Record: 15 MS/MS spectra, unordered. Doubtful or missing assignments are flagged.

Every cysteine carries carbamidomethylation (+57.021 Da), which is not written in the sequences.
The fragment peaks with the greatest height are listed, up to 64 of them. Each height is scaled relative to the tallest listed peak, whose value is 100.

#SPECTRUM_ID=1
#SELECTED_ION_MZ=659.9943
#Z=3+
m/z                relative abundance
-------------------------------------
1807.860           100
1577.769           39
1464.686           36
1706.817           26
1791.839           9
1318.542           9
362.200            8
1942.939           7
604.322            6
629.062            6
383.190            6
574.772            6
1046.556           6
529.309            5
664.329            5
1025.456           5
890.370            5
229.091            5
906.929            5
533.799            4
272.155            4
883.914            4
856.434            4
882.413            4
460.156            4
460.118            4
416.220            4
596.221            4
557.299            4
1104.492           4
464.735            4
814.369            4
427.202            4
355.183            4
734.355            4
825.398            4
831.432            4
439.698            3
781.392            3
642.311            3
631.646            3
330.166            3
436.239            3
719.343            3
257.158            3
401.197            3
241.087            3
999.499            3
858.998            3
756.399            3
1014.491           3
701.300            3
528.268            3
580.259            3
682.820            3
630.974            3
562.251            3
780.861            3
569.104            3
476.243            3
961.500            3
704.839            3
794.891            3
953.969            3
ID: AVTELGRPD[+14.0157]AEYWNSQK
Probability: 40%
Not ruled out: AVTELGR[+14.0157]PDAEYWNSQK, probability 40%; AVTELGRPDAE[+14.0157]YWNSQK, probability 5%
Localization is not certain.
Observed mass: 1976.961 Da
Peak labels (top candidate): y2-H2O = 257.158 | b3 = 272.155 | internal VTE = 330.166 | y3 = 362.200 | b4-H2O = 383.190 | b4 = 401.197 | y4 = 476.243 | y13-NH3^2 = 780.861 | y6 = 825.398 | y16^2 = 953.969 | y8 = 1025.456 | y12 = 1464.686 | y13 = 1577.769 | y14 = 1706.817 | y15 = 1807.860

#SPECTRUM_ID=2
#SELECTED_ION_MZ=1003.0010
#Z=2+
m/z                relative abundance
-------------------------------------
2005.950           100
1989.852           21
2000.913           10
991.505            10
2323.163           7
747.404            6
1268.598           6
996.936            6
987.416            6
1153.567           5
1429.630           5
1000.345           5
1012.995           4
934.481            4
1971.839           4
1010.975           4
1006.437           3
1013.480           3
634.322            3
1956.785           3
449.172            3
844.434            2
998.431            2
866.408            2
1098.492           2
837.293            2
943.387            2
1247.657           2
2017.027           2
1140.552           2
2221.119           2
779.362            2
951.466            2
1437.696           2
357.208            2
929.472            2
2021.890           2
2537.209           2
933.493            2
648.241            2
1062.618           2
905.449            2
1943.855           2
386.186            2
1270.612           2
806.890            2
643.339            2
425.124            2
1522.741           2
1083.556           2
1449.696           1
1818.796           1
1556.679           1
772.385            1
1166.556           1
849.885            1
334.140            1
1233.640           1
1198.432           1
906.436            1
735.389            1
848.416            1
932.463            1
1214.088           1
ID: GSLVQASEAN[+0.9840]LQAAQDFVR
Probability: 50%
Not ruled out: n/a
Observed mass: 2003.987 Da
Peak labels: b4 = 357.208 | b7 = 643.339 | y6 = 735.389 | b8 = 772.385 | y8 = 934.481 | y11 = 1233.640 | b13 = 1270.612 | y13 = 1449.696

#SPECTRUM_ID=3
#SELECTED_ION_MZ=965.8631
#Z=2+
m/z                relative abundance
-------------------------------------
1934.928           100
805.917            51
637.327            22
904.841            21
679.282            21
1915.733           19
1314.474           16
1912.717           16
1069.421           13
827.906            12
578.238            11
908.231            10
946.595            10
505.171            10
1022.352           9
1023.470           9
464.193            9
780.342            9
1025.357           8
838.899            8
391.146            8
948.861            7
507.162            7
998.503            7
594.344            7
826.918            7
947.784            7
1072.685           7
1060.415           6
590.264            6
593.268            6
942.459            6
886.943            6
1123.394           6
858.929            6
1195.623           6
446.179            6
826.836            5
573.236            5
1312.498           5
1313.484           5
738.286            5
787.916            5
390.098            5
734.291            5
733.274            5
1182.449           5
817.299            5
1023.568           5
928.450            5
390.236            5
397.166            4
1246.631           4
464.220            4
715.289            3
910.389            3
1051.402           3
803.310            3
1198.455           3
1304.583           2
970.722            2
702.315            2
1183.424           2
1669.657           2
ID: TCQDIN[+0.9840]ECETTNECR
Probability: 90%
Not ruled out: n/a
PTMs: deamidation on N6 | Calculated mass: 1929.7139 Da | Intensity explained: 17% | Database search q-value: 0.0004 | Observed mass: 1929.712 Da
Peak labels: y3-H2O = 446.179 | y3 = 464.193 | b4 = 505.171 | y4 = 578.238 | y5 = 679.282 | b6 = 733.274 | y6 = 780.342 | b8 = 1022.352 | y8-H2O = 1051.402 | y8 = 1069.421 | y9 = 1198.455 | y10 = 1313.484 | y13 = 1669.657

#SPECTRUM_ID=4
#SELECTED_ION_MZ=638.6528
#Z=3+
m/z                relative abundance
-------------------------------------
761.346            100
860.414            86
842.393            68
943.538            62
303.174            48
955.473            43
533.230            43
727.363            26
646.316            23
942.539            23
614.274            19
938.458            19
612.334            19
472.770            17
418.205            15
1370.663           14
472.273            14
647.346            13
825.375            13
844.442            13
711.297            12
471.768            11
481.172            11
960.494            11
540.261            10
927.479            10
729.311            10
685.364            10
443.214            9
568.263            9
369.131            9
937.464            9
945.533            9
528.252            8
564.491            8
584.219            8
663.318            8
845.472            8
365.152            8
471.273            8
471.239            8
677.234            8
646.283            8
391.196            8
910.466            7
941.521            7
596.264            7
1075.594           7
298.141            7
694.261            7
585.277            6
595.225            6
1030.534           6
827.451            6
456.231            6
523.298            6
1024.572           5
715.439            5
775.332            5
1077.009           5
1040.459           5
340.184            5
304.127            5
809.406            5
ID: LQQELDDLVVDLDN[+0.9840]QR
Probability: 95%
Not ruled out: n/a
PTMs: deamidation on N14 | Calculated mass: 1912.9378 Da | Intensity explained: 53% | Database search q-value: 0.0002 | Observed mass: 1912.937 Da
Peak labels: y2 = 303.174 | y3 = 418.205 | internal DDLV = 443.214 | y8-H2O^2 = 471.239 | y4 = 533.230 | b5 = 612.334 | y5 = 646.316 | b6 = 727.363 | y6 = 761.346 | b7-NH3 = 825.375 | b7 = 842.393 | y7 = 860.414 | a8 = 927.479 | b8-H2O = 937.464 | b8-NH3 = 938.458 | b8 = 955.473

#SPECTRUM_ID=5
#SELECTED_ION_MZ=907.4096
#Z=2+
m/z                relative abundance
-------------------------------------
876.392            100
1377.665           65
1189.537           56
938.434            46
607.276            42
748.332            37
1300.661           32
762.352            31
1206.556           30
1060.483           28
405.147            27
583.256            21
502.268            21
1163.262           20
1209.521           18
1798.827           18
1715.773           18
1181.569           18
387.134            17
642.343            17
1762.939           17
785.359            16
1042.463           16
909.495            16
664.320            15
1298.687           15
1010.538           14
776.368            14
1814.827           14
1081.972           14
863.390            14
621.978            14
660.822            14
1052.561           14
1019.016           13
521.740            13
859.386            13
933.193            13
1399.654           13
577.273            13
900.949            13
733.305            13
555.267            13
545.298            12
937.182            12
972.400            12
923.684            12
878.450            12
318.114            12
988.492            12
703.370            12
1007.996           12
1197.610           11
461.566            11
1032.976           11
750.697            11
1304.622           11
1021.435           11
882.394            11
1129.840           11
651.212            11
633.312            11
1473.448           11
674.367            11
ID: CPETLFQPSFIGMESA
Probability: 90%
Not ruled out: n/a
PTMs: only the fixed ones | Calculated mass: 1812.8063 Da | Intensity explained: 40% | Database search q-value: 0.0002 | Observed mass: 1812.805 Da
Peak labels: internal GME = 318.114 | b3 = 387.134 | internal GMES = 405.147 | internal PSFIG = 502.268 | b5-H2O = 583.256 | y6 = 607.276 | b6 = 748.332 | b7 = 876.392 | y9 = 938.434 | b9-H2O = 1042.463 | b9 = 1060.483 | b10-H2O = 1189.537 | b12 = 1377.665

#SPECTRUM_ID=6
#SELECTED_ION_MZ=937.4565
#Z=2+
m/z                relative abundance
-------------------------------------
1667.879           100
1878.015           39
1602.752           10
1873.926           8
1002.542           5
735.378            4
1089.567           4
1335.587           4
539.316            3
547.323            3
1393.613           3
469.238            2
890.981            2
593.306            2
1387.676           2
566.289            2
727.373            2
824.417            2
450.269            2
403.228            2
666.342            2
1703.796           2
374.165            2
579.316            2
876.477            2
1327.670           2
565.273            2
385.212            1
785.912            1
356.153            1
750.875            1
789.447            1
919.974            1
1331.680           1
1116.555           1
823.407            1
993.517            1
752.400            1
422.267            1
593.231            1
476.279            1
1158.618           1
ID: no peptide assigned
Observed mass: 1872.898 Da

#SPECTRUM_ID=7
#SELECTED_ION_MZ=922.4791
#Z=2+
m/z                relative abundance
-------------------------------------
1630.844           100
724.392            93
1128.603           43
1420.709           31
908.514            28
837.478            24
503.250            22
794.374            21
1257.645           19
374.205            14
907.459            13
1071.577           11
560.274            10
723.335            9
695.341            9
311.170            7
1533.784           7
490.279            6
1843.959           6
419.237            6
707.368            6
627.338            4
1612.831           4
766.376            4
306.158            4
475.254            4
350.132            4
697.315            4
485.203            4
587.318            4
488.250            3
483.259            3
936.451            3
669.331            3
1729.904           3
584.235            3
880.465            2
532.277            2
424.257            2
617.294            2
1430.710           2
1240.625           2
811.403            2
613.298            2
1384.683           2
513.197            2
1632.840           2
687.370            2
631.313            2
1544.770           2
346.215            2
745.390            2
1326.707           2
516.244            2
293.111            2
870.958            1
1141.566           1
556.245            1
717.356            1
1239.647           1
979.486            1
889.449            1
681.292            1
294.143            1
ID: NVPIYEGYALPHAIMR
Probability: 99%
Not ruled out: n/a
PTMs: none | Calculated mass: 1842.9451 Da | Intensity explained: 82% | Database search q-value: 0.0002 | Observed mass: 1842.944 Da
Peak labels: internal YE = 293.111 | b3-NH3 = 294.143 | y2 = 306.158 | b3 = 311.170 | internal YEG = 350.132 | internal PIY = 374.205 | y3 = 419.237 | b4 = 424.257 | y4 = 490.279 | internal PIYE = 503.250 | internal YEGY = 513.197 | internal PIYEG = 560.274 | b5 = 587.318 | y5 = 627.338 | b12-NH3^2 = 669.331 | y6-NH3 = 707.368 | internal PIYEGY = 723.335 | y6 = 724.392 | y7 = 837.478 | y8 = 908.514 | b8 = 936.451 | y9 = 1071.577 | y10 = 1128.603 | y11-H2O = 1239.647 | y11-NH3 = 1240.625 | y11 = 1257.645 | y12 = 1420.709 | y13 = 1533.784 | y14-H2O = 1612.831 | y14 = 1630.844 | y15 = 1729.904 | p = 1843.959

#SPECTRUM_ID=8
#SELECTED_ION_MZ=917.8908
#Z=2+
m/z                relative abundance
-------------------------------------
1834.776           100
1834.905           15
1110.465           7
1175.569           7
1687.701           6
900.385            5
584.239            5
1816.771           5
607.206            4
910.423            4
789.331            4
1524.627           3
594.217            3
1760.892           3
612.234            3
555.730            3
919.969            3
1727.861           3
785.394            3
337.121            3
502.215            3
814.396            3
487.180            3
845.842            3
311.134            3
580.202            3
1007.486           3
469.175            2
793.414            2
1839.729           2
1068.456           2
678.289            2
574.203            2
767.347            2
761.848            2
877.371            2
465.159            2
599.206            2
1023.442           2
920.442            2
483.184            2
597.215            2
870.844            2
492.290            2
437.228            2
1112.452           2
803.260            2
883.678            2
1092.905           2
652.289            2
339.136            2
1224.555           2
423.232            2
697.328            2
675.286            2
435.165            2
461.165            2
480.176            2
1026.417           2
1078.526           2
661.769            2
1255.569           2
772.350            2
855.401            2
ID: FYGDEISFSCHETSR
Probability: 80%
Not ruled out: n/a
Observed mass: 1833.767 Da
Peak labels: b2 = 311.134 | b4 = 483.184 | y9^2 = 555.730 | b5-H2O = 594.217 | b5 = 612.234 | y6 = 789.331 | y8 = 1023.442 | y9 = 1110.465 | y13 = 1524.627 | y14 = 1687.701 | p = 1834.776

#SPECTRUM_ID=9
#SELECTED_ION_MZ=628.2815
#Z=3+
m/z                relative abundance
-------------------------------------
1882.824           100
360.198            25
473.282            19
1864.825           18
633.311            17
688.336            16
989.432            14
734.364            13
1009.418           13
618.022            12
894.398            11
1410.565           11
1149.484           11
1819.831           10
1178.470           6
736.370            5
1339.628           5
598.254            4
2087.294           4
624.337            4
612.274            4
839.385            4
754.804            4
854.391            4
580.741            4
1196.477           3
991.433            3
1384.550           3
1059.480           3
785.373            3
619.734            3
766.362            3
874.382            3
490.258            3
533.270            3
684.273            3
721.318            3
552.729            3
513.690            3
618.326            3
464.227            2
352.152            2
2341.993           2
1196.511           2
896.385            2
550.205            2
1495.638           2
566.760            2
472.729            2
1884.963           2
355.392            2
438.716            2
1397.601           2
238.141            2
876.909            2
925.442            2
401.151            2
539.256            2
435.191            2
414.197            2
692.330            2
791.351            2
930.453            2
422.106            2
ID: PKDSM[+15.9949]IWDCTCIGAGR
Probability: 50%
Not ruled out: P[+15.9949]KDSMIWDCTCIGAGR, probability 40%
Localization is not certain.
Observed mass: 1881.823 Da
Peak labels (top candidate): y4 = 360.198 | y5 = 473.282 | y10^2 = 598.254 | b6-CH4SO = 624.337 | y6 = 633.311 | b6 = 688.336 | y7 = 734.364 | y8 = 894.398 | b8-CH4SO = 925.442 | b8 = 989.432 | y9 = 1009.418 | b9 = 1149.484 | y10-NH3 = 1178.470 | b11 = 1410.565 | p = 1882.824

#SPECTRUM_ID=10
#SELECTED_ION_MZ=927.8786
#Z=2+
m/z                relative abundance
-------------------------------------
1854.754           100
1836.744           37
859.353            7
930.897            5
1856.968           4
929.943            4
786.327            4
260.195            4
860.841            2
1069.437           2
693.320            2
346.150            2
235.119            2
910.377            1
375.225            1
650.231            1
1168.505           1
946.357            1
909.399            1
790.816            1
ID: HPECYVCTDCGTN[+0.9840]LK
Probability: 90%
Not ruled out: n/a
PTMs: deamidation on N13 | Calculated mass: 1853.7383 Da | Intensity explained: 70% | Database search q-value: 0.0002 | Observed mass: 1853.743 Da
Peak labels: b2 = 235.119 | y2 = 260.195 | b3-H2O = 346.150 | y3 = 375.225 | y6 = 693.320 | b6 = 786.327 | y14^2 = 859.353 | y8 = 909.399 | b7 = 946.357 | y9 = 1069.437 | y10 = 1168.505 | p = 1854.754

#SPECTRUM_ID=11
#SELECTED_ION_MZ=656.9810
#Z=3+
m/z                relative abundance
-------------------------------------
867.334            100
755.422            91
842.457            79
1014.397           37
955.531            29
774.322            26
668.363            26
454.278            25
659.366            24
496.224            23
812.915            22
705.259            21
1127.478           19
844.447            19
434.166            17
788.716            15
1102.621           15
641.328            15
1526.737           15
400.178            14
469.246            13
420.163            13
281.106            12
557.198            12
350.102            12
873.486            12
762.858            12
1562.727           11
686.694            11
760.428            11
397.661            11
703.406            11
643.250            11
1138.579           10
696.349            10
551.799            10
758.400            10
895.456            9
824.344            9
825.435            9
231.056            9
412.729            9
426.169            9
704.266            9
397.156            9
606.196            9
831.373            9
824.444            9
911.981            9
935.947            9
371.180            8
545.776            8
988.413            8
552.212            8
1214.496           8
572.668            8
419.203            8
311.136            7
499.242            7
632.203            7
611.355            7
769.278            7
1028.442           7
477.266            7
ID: VHCCFYFISPFGHGLK
Probability: 90%
Not ruled out: n/a
PTMs: only the fixed ones | Calculated mass: 1967.9175 Da | Intensity explained: 47% | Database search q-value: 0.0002 | Observed mass: 1967.921 Da
Peak labels: y8-H2O^2 = 412.729 | b6^2 = 434.166 | y4 = 454.278 | y10^2 = 551.799 | b4 = 557.198 | y6-NH3 = 641.328 | b5 = 704.266 | y7 = 755.422 | y8-H2O = 824.444 | y8-NH3 = 825.435 | y8 = 842.457 | b6 = 867.334 | y9 = 955.531 | b7 = 1014.397 | y10 = 1102.621 | b8 = 1127.478 | b9 = 1214.496

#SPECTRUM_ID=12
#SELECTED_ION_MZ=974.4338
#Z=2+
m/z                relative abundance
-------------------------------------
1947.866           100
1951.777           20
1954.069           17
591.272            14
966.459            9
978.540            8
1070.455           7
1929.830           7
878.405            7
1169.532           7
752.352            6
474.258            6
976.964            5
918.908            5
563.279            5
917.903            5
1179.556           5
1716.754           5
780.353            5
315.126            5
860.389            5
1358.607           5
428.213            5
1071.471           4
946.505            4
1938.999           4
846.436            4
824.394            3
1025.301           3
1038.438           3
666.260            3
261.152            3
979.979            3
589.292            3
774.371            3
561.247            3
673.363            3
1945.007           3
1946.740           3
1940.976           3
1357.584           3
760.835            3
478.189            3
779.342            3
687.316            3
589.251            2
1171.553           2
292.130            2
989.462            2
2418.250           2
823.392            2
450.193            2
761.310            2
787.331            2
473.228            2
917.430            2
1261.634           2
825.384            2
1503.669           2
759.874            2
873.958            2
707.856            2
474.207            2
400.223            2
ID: IGEGAYGMVCSAYDNVNK
Probability: 99%
Not ruled out: n/a
PTMs: only the fixed ones | Calculated mass: 1946.8502 Da | Intensity explained: 26% | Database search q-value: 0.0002 | Observed mass: 1946.853 Da
Peak labels: y2 = 261.152 | internal GAY = 292.130 | internal GEGA = 315.126 | b5 = 428.213 | y4 = 474.258 | a6 = 563.279 | y5 = 589.292 | b6 = 591.272 | y6 = 752.352 | y13^2 = 760.835 | b8 = 779.342 | y14-H2O^2 = 787.331 | y7 = 823.392 | b9-H2O = 860.389 | b9 = 878.405 | y17^2 = 917.903 | b10 = 1038.438 | y9 = 1070.455 | y10 = 1169.532 | y12 = 1357.584

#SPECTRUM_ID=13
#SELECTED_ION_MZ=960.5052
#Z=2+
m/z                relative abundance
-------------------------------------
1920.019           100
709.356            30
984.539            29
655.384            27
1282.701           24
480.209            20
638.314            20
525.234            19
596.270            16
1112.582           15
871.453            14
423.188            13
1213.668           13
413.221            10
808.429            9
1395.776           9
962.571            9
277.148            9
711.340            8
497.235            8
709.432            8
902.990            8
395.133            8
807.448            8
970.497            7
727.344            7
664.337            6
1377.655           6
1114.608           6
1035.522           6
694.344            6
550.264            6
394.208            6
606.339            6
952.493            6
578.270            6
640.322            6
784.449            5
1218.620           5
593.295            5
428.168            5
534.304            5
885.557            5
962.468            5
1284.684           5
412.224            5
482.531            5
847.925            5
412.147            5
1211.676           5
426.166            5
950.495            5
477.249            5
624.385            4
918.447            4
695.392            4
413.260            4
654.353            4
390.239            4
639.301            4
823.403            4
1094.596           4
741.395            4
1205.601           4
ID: DAGE[-18.0106]GLLAVQITDPEGKPK
Probability: 20%
Not ruled out: D[-18.0106]AGEGLLAVQITDPEGKPK, probability 15%
Localization is not certain.
Observed mass: 1918.996 Da
Peak labels (top candidate): b5 = 412.147 | a6 = 497.235 | b6 = 525.234 | y11^2 = 606.339 | b7 = 638.314 | y6 = 655.384 | b8 = 709.356 | b9 = 808.429 | y8 = 871.453 | y18^2 = 902.990 | y9 = 984.539 | y10-H2O = 1094.596 | y10 = 1112.582 | y11 = 1211.676 | y12 = 1282.701 | y13 = 1395.776 | p = 1920.019

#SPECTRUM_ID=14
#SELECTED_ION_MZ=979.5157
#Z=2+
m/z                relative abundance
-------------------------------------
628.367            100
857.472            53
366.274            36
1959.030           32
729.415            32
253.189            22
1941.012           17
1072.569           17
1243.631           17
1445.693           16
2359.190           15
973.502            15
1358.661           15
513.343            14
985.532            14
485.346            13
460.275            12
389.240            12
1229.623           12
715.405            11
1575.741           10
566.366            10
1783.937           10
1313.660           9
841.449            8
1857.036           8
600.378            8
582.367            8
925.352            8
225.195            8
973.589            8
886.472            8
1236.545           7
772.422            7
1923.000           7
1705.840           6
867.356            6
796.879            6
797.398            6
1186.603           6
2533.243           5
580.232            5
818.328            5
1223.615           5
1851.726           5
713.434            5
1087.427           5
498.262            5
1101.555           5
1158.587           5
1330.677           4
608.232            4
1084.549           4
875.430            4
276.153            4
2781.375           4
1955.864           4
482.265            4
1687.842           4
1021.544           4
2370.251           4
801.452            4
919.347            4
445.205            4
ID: [+26.0157]-LLLFSDGNSQGATPAAIEK
Probability: 90%
Not ruled out: n/a
PTMs: an acetaldehyde adduct on the N-terminus | Calculated mass: 1957.0157 Da | Intensity explained: 70% | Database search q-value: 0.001 | Observed mass: 1957.017 Da
Peak labels: a2 = 225.195 | b2 = 253.189 | y2 = 276.153 | b3 = 366.274 | y3 = 389.240 | y4 = 460.275 | internal PAAIE = 482.265 | a4 = 485.346 | b4 = 513.343 | b5-H2O = 582.367 | b5 = 600.378 | y6 = 628.367 | b6 = 715.405 | y7 = 729.415 | b7 = 772.422 | y16^2 = 796.879 | y9 = 857.472 | b8 = 886.472 | b9 = 973.502 | y10 = 985.532 | y11 = 1072.569 | b10-NH3 = 1084.549 | b10 = 1101.555 | b11 = 1158.587 | y12 = 1186.603 | b12 = 1229.623 | y13 = 1243.631 | b13-NH3 = 1313.660 | b13 = 1330.677 | y14 = 1358.661 | y15 = 1445.693 | y16-NH3 = 1575.741 | y17-H2O = 1687.842 | y17 = 1705.840

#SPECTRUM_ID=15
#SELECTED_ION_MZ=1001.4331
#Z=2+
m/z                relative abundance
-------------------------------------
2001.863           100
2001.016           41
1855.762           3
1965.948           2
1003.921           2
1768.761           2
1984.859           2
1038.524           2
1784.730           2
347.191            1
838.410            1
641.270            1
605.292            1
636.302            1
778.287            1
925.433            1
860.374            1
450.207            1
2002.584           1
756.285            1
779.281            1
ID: unidentified
Observed mass: 2000.852 Da

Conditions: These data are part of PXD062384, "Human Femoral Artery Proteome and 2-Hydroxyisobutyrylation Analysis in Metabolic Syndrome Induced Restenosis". Sample: Homo sapiens. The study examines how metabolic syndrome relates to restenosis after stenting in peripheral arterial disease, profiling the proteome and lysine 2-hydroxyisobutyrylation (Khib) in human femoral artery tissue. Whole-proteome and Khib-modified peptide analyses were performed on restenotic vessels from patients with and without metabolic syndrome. The enzyme used for digestion was trypsin. MS instrument: timsTOF Pro. The peak lists were processed by MaxQuant, which moves fragments of known charge to their 1+ m/z.